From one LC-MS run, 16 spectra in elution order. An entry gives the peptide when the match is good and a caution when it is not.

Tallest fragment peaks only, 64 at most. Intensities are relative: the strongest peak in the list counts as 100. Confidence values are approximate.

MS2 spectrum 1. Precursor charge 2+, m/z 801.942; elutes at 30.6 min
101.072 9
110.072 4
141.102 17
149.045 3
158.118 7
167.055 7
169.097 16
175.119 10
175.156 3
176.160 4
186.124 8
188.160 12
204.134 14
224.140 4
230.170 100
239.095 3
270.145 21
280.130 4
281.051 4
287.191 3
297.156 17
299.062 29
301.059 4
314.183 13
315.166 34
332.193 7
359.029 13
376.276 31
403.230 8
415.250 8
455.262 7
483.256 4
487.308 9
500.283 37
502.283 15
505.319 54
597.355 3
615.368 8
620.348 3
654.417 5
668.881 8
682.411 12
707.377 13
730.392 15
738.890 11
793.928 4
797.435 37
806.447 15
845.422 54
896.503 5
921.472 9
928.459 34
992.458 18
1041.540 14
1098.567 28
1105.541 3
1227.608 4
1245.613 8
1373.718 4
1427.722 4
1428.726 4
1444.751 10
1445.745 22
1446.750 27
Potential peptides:
  [+229.1629]-K[+229.1629]DRSDEK[+229.1629] with a calcium ion in place of two protons (+37.947 Da) (unlocalised) - 0.90
Matched peaks: tag ion 230.170, y1 376.276, y2-H2O 487.308, y2 505.319, y3 620.348, y4 707.377, b3 896.503, b5 1098.567, b6 1227.608

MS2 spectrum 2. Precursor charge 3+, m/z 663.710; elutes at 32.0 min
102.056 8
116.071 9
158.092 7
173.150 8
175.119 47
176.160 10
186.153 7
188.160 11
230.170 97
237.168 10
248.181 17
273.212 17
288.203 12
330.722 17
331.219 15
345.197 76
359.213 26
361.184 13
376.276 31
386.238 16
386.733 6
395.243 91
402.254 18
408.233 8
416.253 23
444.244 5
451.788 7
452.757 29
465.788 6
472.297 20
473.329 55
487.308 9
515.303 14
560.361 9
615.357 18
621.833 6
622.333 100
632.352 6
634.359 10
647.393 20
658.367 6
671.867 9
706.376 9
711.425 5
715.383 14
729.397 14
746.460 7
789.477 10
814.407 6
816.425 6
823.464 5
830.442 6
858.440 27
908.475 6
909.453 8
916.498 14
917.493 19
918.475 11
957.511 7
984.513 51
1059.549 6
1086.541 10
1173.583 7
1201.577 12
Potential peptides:
  [+229.1629]-DK[+229.1629]EVTD[-18.0106]DVSSPK[+229.1629] - 0.40
  [+229.1629]-DK[+229.1629]EVTDD[-18.0106]VSSPK[+229.1629] - 0.40
  [+229.1629]-DK[+229.1629]EVT[-18.0106]DDVSSPK[+229.1629] - 0.05
These differ only in where the modification sits.
Matched peaks, taking the likeliest candidate: imm E 102.056, tag ion 230.170, y2²⁺ 237.168, b1 345.197, y1 376.276, b3²⁺ 416.253, b4²⁺ 465.788, y2 473.329, y3 560.361, b7²⁺ 622.333, y4 647.393, b8²⁺ 671.867, b9-H2O²⁺ 706.376, b9²⁺ 715.383, y5 746.460, y8 1059.549

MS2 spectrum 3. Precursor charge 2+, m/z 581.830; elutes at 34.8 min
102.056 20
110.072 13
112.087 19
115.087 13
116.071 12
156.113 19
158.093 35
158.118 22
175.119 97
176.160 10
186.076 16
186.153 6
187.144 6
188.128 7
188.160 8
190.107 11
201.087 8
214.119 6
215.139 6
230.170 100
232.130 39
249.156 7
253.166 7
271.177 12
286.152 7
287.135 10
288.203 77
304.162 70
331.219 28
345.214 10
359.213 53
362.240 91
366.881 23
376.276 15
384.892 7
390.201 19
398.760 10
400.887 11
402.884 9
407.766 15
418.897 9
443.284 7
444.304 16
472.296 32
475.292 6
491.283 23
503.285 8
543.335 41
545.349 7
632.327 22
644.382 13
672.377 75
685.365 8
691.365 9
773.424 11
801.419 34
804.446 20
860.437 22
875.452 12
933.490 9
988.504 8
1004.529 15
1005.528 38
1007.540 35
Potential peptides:
  [+229.1629]-EIWSSRR - 0.35
  [+229.1629]-ELAAW[+31.9898]RR - 0.20
  [+229.1629]-ESWSRLR - 0.15
The evidence is split between these peptides.
Matched peaks, taking the likeliest candidate: imm E 102.056, imm R-NH3 112.087, y1-NH3 158.093, y1 175.119, tag ion 230.170, y2 331.219, b1 359.213, a2 444.304, b2 472.296, y5 691.365, y6 804.446

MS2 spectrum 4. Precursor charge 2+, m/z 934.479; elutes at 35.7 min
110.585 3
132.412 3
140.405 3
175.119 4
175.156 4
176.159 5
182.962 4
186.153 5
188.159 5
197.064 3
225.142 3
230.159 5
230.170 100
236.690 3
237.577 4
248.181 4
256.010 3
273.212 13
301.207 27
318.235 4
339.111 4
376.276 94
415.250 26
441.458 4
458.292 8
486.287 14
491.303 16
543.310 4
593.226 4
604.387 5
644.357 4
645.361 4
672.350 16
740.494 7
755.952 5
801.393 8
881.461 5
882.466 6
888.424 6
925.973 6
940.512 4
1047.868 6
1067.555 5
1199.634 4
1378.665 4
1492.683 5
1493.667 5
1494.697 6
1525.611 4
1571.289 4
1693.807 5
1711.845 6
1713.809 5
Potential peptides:
  [+229.1629]-ANAGEESVM[+31.9898]NLDK[+229.1629] - 0.90
Formula: C71[13C]8H132N18[15N]2O29S | Calculated monoisotopic mass: 1866.9399 Da | Order taken from the database: M9-N10
Matched peaks: tag ion 230.170, a1 273.212, b1 301.207, y1 376.276, b2 415.250, a3 458.292, b3 486.287, y2 491.303, b4 543.310, y3 604.387, a5 644.357, b5 672.350, b6 801.393, y5 881.461, b7 888.424, y7 1067.555, b12 1492.683

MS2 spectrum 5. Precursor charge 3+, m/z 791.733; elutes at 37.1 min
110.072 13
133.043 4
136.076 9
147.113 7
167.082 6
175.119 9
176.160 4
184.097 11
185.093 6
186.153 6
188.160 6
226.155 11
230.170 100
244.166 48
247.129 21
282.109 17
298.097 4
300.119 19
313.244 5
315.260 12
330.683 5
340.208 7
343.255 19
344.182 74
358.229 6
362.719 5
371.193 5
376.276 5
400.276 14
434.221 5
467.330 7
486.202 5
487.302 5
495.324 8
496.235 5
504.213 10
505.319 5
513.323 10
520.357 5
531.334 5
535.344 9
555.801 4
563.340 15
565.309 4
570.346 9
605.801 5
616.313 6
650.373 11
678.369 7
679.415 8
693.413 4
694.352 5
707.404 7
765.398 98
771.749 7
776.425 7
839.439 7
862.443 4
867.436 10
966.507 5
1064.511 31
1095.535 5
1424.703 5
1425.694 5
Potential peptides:
  [+229.1629]-IGYSDPSDVPDK[+100.0160]HC[+57.0215]PK[+229.1629] - 0.80
Matched peaks: imm H 110.072, imm C(cam) 133.043, imm Y 136.076, tag ion 230.170, internal SDP-H2O 282.109, internal SDP 300.119, a1 315.260, b1 343.255, y1 376.276, b2 400.276, a3 535.344, b3 563.340, b4 650.373, b5 765.398, b8 1064.511, y9 1424.703, y9 13C 1425.694

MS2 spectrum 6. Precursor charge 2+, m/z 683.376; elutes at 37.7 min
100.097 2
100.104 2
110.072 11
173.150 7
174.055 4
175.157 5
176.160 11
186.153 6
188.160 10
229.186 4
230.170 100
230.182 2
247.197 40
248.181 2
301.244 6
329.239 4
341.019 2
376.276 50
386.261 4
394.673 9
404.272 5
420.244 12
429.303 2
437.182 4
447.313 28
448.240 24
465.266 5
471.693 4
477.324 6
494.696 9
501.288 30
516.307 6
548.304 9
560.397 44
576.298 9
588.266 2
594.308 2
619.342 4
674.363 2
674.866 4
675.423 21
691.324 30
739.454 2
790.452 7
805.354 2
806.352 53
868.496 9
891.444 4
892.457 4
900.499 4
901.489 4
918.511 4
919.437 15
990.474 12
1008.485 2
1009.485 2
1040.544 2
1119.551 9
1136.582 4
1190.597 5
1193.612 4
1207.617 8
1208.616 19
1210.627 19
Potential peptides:
  [+229.1629]-W[+31.9898]QDDLAK[+229.1629] - 0.90
Formula: C55[13C]8H98N12[15N]2O19 | Calculated monoisotopic mass: 1364.7342 Da | Order taken from the database: none
Matched peaks: tag ion 230.170, y1 376.276, a1 420.244, y2-H2O 429.303, y2 447.313, b1 448.240, a2 548.304, y3 560.397, b2 576.298, precursor-H2O²⁺ 674.363, precursor-NH3²⁺ 674.866, y4 675.423, b3 691.324, y5 790.452, b4 806.352, a5 891.444, y6-H2O 900.499, y6-NH3 901.489, y6 918.511, b5 919.437, b6 990.474

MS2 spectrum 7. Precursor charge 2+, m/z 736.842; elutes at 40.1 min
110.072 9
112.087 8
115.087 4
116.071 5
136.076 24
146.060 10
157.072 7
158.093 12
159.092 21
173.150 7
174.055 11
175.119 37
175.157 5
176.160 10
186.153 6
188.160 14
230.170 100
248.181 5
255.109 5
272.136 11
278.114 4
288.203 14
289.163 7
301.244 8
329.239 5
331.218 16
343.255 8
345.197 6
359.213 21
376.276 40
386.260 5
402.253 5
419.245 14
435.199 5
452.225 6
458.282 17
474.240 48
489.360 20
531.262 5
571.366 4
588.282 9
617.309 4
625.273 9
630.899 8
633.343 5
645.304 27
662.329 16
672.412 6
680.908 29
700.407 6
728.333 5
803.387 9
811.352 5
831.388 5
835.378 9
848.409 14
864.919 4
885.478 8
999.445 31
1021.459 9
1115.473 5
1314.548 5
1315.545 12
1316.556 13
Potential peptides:
  [+229.1629]-EDGGGWW[+3.9949]YNR - 0.75
  [+229.1629]-EDGGGW[+3.9949]WYNR - 0.15
These differ only in where the modification sits.
Matched peaks, taking the likeliest candidate: imm R-NH3 112.087, imm Y 136.076, y1-NH3 158.093, imm W 159.092, y1 175.119, tag ion 230.170, y2-NH3 272.136, y2 289.163, a1 331.218, b1 359.213, y3-NH3 435.199, y3 452.225, b2 474.240, b3 531.262, b4 588.282, a5 617.309, y4-NH3 625.273, b5 645.304, precursor-NH3²⁺ 728.333, a6 803.387, y5-NH3 811.352, b6 831.388, y8 999.445, b7 1021.459

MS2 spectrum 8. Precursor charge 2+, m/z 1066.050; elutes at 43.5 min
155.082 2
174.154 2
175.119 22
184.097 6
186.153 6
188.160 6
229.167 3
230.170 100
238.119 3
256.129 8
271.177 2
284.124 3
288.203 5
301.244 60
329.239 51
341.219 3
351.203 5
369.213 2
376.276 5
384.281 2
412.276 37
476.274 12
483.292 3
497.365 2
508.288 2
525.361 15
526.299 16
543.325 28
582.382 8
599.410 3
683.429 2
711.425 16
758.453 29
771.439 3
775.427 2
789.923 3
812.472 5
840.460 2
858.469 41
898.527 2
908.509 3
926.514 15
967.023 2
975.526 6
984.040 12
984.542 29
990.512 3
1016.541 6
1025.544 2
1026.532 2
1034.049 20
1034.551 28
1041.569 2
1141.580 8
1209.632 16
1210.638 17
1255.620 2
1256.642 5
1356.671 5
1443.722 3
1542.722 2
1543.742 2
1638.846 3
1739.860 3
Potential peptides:
  [+229.1629]-VM[+15.9949]LGETNPADSK[+100.0160]PGTIR - 0.90
Formula: C87[13C]4H152N23[15N]O32S | Calculated monoisotopic mass: 2130.0830 Da | Order taken from the database: L3-E5, P8-D10, P13-T15
Matched peaks: y1 175.119, tag ion 230.170, internal PGT-H2O 238.119, internal PGT 256.129, y2-NH3 271.177, internal PAD 284.124, y2 288.203, a1 301.244, b1 329.239, internal PGTI 369.213, b2-CH4SO 412.276, b2 476.274, b3-CH4SO 525.361, y5-NH3 526.299, y5 543.325, b4-CH4SO 582.382, b5-CH4SO 711.425, y6 771.439, b5 775.427, b6-CH4SO 812.472, y7-H2O 840.460, y7 858.469, b7-CH4SO 926.514, b7 990.512, precursor-CH4SO²⁺ 1034.049, precursor-CH4SO²⁺ 13C 1034.551, y10 1141.580, b10-CH4SO 1209.632, b10-CH4SO 13C 1210.638, y11 1255.620, y12 1356.671

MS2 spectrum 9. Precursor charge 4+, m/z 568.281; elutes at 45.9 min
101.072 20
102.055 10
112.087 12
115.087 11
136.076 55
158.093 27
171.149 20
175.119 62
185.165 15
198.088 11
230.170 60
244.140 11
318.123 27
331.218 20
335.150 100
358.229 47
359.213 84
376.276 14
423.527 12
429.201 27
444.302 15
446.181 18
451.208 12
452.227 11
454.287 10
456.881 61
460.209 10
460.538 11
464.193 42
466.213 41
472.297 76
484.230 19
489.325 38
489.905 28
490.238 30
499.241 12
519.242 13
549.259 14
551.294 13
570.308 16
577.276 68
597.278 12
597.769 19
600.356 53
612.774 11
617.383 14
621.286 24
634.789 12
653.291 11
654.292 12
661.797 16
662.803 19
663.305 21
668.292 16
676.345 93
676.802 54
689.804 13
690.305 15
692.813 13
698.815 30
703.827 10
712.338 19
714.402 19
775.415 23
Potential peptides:
  [+229.1629]-ELQNTAASEGQVVVLEC[+57.0215]R plus a calcium ion in place of two protons (+37.947 Da), site not determined - 0.90
Matched peaks: imm Q 101.072, imm E 102.055, imm R-NH3 112.087, y1-NH3 158.093, y1 175.119, tag ion 230.170, y2-NH3 318.123, a1 331.218, y2 335.150, b1 359.213, a2 444.302, y3-H2O 446.181, b2-H2O 454.287, y3 464.193, b2 472.297, y4 577.276, b3 600.356, y5 676.345, y12²⁺ 692.813, b4 714.402, y6 775.415

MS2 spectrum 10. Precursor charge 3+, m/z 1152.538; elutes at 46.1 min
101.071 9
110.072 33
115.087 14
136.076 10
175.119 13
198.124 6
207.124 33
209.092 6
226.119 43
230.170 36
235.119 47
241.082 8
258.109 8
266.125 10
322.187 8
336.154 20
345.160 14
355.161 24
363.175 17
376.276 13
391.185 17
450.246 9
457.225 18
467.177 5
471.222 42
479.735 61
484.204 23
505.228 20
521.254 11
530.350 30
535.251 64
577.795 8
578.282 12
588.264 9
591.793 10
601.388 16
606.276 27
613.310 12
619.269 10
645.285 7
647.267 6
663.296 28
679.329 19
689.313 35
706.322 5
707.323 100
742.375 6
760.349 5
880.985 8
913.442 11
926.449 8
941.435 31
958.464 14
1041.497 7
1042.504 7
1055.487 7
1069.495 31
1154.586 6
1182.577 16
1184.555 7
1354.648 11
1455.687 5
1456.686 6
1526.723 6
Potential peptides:
  [+229.1629]-C[+57.0215]N[+0.9840]TTPHQIPQEEYTATGLEENAQYQFR - 0.99
Formula: C146[13C]4H224N39[15N]O52S | Calculated monoisotopic mass: 3454.5939 Da | Order taken from the database: C1-N2, P5-H6, P9-T14, G17-E19, N21-Q23
Matched peaks: imm Q 101.071, imm H 110.072, imm Y 136.076, y1 175.119, internal PQ-CO 198.124, internal PH-CO 207.124, internal PQ 226.119, tag ion 230.170, internal PH 235.119, internal QE 258.109, internal HQ 266.125, y2 322.187, internal YTA 336.154, internal PQE 355.161, internal PHQ 363.175, y3 450.246, b6²⁺ 471.222, internal PQEE 484.204, b2 505.228, b7²⁺ 535.251, a3 578.282, b3-H2O 588.264, b8²⁺ 591.793, b3 606.276, y4 613.310, internal PQEEY 647.267, a4 679.329, b4-H2O 689.313, b4 707.323, b11-NH3²⁺ 760.349, a6 913.442, y7 926.449, b6 941.435, a7 1041.497, a7 13C 1042.504, y8 1055.487, b7 1069.495, a8 1154.586, b8 1182.577, y11 1354.648, y12 1455.687, y12 13C 1456.686, y13 1526.723

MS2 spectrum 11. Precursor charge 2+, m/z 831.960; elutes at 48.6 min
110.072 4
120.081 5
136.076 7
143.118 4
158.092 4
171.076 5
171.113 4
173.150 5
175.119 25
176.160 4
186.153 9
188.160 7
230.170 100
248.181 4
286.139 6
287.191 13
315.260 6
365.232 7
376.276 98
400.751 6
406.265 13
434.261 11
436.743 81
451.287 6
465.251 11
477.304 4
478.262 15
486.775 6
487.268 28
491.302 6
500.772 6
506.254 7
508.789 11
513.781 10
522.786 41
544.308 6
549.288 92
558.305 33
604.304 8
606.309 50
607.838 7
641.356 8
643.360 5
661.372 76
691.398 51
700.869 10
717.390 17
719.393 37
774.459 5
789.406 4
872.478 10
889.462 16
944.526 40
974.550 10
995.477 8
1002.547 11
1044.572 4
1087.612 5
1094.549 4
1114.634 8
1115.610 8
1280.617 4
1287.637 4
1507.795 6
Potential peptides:
  [+229.1629]-GFDGLP[+15.9949]GLP[+15.9949]GDK[+229.1629] - 0.75
Matched peaks: imm F 120.081, internal GL-CO 143.118, internal P[+15.9949]G 171.076, internal GL 171.113, tag ion 230.170, internal DGL 286.139, b1 287.191, y1 376.276, a2 406.265, b2 434.261, y2 491.302, b3 549.288, b4 606.309, y4-H2O 643.360, y4 661.372, a5 691.398, b5 719.393, y5 774.459, b7 889.462, y7 944.526, a8 974.550, b8 1002.547, y9 1114.634, b11 1287.637

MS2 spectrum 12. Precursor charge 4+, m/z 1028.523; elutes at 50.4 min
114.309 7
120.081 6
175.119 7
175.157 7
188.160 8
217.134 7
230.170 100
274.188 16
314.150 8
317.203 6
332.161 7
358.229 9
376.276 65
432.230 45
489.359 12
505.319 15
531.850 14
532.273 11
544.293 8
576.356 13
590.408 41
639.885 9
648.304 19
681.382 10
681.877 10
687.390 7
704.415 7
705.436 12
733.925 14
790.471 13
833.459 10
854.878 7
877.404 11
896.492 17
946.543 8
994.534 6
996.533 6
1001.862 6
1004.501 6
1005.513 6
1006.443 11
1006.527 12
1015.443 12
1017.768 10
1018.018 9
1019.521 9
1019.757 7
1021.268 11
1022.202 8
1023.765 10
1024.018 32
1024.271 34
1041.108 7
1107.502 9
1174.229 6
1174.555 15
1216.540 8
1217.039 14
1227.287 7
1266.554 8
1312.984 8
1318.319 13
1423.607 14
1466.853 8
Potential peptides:
  [+229.1629]-SDSETQTENSDREFSSPFSAVISTSEK[+229.1629]DTIK[+229.1629] as its M+1 isotope - 0.99
Formula: C166[13C]12H284N41[15N]3O66 | Calculated monoisotopic mass: 4109.0533 Da | Order taken from the database: S3-E4, T5-Q6, T7-E8, N9-D11, R12-E13, F14-S16, P17-A20, S23-T24, S25-E26
Matched peaks: imm F 120.081, tag ion 230.170, internal SPF-H2O 314.150, b1 317.203, internal SPF 332.161, y1 376.276, b2 432.230, y2 489.359, y5²⁺ 531.850, y3 590.408, y7²⁺ 639.885, b4 648.304, y4 705.436, y9²⁺ 733.925, y10²⁺ 790.471, b13²⁺ 854.878, b6 877.404, y20³⁺ 896.492, y23³⁺ 1001.862, b16-H2O²⁺ 1006.443, b16²⁺ 1015.443, precursor-H2O⁴⁺ 1023.765, precursor-NH3⁴⁺ 1024.018, precursor-NH3⁴⁺ 13C 1024.271, y15²⁺ 1041.108, b8 1107.502, b28³⁺ 1174.229, b28³⁺ 13C 1174.555, b20²⁺ 1216.540, b20²⁺ 13C 1217.039, b11 1423.607, y9 1466.853

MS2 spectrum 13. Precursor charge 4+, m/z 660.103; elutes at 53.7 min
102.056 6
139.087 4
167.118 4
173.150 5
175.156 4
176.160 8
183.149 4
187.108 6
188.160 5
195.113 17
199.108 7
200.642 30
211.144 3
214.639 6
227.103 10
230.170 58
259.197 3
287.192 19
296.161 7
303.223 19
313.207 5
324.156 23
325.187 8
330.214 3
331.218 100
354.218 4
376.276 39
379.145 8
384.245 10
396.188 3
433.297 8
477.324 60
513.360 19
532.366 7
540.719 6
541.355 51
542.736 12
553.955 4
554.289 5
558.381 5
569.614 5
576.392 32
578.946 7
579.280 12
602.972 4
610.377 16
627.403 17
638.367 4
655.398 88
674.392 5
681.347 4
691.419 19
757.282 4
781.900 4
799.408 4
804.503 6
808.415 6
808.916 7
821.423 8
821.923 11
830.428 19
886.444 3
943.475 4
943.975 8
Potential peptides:
  [+229.1629]-TPLNPPEPPSNPPEVLDVTK[+229.1629] + a calcium ion in place of two protons (+37.947 Da) (site open) - 0.90
Matched peaks: imm E 102.056, internal PP-CO 167.118, internal PL-CO 183.149, internal PP 195.113, internal PE-CO 199.108, internal PL 211.144, internal PE 227.103, tag ion 230.170, a1 303.223, internal PPE 324.156, internal PLN 325.187, b1 331.218, y1 376.276, internal PPSN 396.188, y2 477.324, a3 513.360, b3 541.355, y3-H2O 558.381, y3 576.392, a4 627.403, b4-NH3 638.367, b4 655.398, y4-NH3 674.392, y10-NH3²⁺ 681.347, y4 691.419, y12²⁺ 781.900, y5 804.503, y13-H2O²⁺ 821.423, y13-H2O²⁺ 13C 821.923, y13²⁺ 830.428, y15²⁺ 943.475, y15²⁺ 13C 943.975

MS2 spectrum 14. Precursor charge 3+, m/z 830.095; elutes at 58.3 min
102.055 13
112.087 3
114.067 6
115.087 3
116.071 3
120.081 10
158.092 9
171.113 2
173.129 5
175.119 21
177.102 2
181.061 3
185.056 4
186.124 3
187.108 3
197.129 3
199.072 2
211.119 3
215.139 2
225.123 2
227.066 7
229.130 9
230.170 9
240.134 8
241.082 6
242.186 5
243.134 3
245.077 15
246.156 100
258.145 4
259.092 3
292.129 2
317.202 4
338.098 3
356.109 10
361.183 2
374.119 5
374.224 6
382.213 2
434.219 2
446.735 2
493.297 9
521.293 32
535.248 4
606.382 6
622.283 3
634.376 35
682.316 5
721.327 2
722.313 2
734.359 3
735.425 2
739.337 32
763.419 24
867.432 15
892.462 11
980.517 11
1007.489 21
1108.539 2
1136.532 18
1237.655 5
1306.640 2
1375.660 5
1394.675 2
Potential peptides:
  [+229.1629]-SGFIEEDELGSILK[+229.1629]GFSSD - 0.90
Formula: C105[13C]8H176N22[15N]2O38 | Calculated monoisotopic mass: 2487.2786 Da | Order taken from the database: L9-G10, S11-D19
Matched peaks: imm E 102.055, imm F 120.081, tag ion 230.170, internal LGS-H2O 240.134, internal LGS 258.145, internal GFS 292.129, b1 317.202, internal EED-H2O 356.109, internal EED 374.119, b2 374.224, a3 493.297, b3 521.293, a4 606.382, b4 634.376, a5 735.425, b5 763.419, b6 892.462, b7 1007.489, a8 1108.539, b8 1136.532, b10 1306.640, b11-H2O 1375.660

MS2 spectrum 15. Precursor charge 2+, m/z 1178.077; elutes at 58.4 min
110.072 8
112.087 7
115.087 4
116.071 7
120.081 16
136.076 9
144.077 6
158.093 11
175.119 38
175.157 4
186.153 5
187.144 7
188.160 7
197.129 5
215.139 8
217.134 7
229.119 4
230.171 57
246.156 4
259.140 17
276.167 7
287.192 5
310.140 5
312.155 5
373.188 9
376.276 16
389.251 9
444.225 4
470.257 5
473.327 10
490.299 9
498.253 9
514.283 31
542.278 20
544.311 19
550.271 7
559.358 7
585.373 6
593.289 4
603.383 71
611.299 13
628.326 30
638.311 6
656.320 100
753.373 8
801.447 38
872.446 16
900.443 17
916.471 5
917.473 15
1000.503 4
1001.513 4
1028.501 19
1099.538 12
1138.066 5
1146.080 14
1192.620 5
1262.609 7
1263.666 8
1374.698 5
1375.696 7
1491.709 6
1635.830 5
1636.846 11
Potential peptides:
  [+229.1629]-GD[-18.0106]GTNPFQAYLDM[+15.9949]DLTLTR - 0.75
  [+229.1629]-GDGT[-18.0106]NPFQAYLDM[+15.9949]DLTLTR - 0.15
These differ only in where the modification sits.
Matched peaks, taking the likeliest candidate: imm R-NH3 112.087, imm F 120.081, imm Y 136.076, y1-NH3 158.093, y1 175.119, internal LT-CO 187.144, internal LT-H2O 197.129, internal LT 215.139, internal LD 229.119, tag ion 230.171, y2-NH3 259.140, y2 276.167, b1 287.192, internal PFQ 373.188, y3 389.251, internal PFQA 444.225, y4 490.299, a4 514.283, b4 542.278, y5-H2O 585.373, y5 603.383, a5 628.326, b5-H2O 638.311, b5 656.320, b6 753.373, y7-CH4SO 801.447, a7 872.446, b7 900.443, y8-CH4SO 916.471, a8 1000.503, a8 13C 1001.513, b8 1028.501, b9 1099.538, precursor-CH4SO²⁺ 1146.080, y10-CH4SO 1192.620, b10 1262.609, y11-CH4SO 1263.666, b11 1375.696, y14-CH4SO 1635.830

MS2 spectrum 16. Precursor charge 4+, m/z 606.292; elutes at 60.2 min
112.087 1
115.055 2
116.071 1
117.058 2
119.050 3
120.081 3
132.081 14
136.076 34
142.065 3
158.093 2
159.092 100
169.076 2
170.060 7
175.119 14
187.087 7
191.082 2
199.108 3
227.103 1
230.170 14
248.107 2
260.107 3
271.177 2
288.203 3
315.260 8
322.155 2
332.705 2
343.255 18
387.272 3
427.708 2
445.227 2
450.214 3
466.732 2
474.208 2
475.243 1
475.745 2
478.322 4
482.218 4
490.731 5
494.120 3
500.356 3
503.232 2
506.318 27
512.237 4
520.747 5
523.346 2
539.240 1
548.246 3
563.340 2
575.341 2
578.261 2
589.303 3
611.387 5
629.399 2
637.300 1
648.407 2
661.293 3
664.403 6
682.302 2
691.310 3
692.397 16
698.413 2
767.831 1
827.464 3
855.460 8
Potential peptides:
  [+229.1629]-IYWYWPEDNVC[+57.0215]ELVIR with a calcium ion in place of two protons (+37.947 Da); the site is not settled - 0.90
Matched peaks: imm R-NH3 112.087, imm Y 136.076, y1-NH3 158.093, imm W 159.092, y1 175.119, internal PE-CO 199.108, internal PE 227.103, tag ion 230.170, internal VC[+57.0215] 260.107, y2-NH3 271.177, y2 288.203, a1 315.260, b1 343.255, y3 387.272, a2 478.322, internal PED[+37.9469]N 494.120, y4 500.356, b2 506.318, y9²⁺ 578.261, y5-H2O 611.387, y5 629.399, a3 664.403, y11-H2O²⁺ 682.302, y11²⁺ 691.310, b3 692.397, a4 827.464, b4 855.460

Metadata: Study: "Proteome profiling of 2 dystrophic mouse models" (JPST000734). Sample species: Mus musculus. Experimental condition: strain: C57BL/6 background; material: tibialis anterior muscle; health: mixed: healthy and Duchenne muscular dystrophy models; time: 16 weeks of age; multiplexed genotypes: wild type, mdx, mdx52 (3 mice each); fraction: IEF fraction 28. Proteins were cut into peptides with trypsin. Run on Q Exactive, fragmented with HCD.